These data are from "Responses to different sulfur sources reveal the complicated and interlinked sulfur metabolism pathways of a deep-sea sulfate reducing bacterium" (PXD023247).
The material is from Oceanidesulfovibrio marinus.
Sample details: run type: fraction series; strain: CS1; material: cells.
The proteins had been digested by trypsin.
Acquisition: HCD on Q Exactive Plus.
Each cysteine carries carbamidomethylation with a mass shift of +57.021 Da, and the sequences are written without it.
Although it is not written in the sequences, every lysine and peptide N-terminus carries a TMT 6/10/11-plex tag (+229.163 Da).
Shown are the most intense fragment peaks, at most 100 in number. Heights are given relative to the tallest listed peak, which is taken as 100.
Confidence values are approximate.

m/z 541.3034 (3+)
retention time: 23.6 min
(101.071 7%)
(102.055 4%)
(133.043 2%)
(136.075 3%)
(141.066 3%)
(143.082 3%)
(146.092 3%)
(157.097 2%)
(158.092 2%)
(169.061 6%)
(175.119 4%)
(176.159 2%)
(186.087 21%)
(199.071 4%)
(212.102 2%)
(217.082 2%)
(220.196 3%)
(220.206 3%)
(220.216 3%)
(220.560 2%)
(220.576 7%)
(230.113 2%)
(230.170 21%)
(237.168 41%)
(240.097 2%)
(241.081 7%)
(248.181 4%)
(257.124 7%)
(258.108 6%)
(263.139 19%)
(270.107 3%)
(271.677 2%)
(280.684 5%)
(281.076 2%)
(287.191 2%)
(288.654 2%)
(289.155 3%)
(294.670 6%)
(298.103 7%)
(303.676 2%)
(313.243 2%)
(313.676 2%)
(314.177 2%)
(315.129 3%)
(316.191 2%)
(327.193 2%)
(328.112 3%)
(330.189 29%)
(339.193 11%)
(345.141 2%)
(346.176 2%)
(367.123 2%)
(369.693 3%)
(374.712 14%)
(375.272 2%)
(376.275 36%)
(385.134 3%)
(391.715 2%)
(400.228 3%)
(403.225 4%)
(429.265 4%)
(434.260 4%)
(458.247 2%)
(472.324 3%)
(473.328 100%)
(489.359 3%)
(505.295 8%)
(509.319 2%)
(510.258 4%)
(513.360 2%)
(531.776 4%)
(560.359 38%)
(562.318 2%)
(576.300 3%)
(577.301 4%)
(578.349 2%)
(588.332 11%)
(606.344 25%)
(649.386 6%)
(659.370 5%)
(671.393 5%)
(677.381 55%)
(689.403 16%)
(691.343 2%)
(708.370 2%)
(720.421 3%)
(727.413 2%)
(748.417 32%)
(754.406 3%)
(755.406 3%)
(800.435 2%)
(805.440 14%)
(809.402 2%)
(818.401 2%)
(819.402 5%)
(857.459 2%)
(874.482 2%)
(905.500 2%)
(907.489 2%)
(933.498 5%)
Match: GFATAAGQQ[Deamidated]SPK, high, 99%
Mods: deamidation on Q9
Theoretical neutral mass: 1620.8877 Da
Mass error: +0.4 ppm
Explained intensity: 68%
Bonds covered: 11 of 11
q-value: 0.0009
Taxon: Oceanidesulfovibrio marinus
Neutral mass: 1620.888 Da
Annotation: {"imm(Q)": 101.071, "int AA": 143.082, "int GQ-CO": 158.092, "int GQ": 186.087, "int Q[Deamidated]S-H2O": 199.071, "int Q[Deamidated]S": 217.082, "int QQ[Deamidated]-CO": 230.113, "cleaved tag": 230.170, "y2²⁺": 237.168, "int AGQ": 257.124, "int QQ[Deamidated]": 258.108, "y3-H2O²⁺": 271.677, "y3²⁺": 280.684, "b1": 287.191, "int GQQ[Deamidated]": 315.129, "int QQ[Deamidated]S": 345.141, "y1": 376.275, "y5-H2O²⁺": 400.228, "b2": 434.260, "y2": 473.328, "b3": 505.295, "y3": 560.359, "a4": 578.349, "b4-H2O": 588.332, "b4": 606.344, "a5": 649.386, "b5-H2O": 659.370, "y4-H2O": 671.393, "b5": 677.381, "y4": 689.403, "a6": 720.421, "b6": 748.417, "y5-NH3": 800.435, "b7": 805.440, "y6-NH3": 857.459, "y6": 874.482, "a8": 905.500, "b8": 933.498}